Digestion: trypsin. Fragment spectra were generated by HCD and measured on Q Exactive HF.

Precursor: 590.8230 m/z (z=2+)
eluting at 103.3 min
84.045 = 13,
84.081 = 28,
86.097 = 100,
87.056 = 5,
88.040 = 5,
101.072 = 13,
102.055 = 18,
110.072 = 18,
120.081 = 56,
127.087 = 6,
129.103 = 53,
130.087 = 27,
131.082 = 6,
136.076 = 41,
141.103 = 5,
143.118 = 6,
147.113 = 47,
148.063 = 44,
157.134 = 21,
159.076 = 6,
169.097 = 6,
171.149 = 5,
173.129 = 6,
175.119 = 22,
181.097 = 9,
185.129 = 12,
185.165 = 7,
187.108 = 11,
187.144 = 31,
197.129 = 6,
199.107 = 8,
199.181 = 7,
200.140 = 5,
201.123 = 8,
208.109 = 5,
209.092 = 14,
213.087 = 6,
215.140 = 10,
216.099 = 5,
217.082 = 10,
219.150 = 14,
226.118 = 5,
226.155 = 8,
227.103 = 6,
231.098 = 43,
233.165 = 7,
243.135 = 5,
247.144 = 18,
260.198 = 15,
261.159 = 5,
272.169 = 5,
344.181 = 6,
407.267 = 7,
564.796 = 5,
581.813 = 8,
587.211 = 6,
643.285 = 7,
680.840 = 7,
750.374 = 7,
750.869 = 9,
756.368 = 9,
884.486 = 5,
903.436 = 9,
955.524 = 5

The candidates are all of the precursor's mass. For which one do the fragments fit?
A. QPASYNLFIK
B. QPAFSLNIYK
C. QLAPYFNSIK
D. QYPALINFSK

(A)
b and y ions with a match: 6 for A, 4 for B, 2 for C and 1 for D.

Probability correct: 99%
Peak identities: 84.045 imm Q-NH3 | 84.081 imm K-NH3 | 86.097 imm L/I | 87.056 imm N | 101.072 a1 | 120.081 imm F | 129.103 y1-H2O | 130.087 y1-NH3 | 136.076 imm Y | 147.113 y1 | 208.109 b2-H2O | 209.092 b2-NH3 | 226.118 b2 | 260.198 y2 | 407.267 y3 | 581.813 p-H2O^2+ | 643.285 b6-H2O | 756.368 b7-H2O | 884.486 y7 | 903.436 b8-H2O | 955.524 y8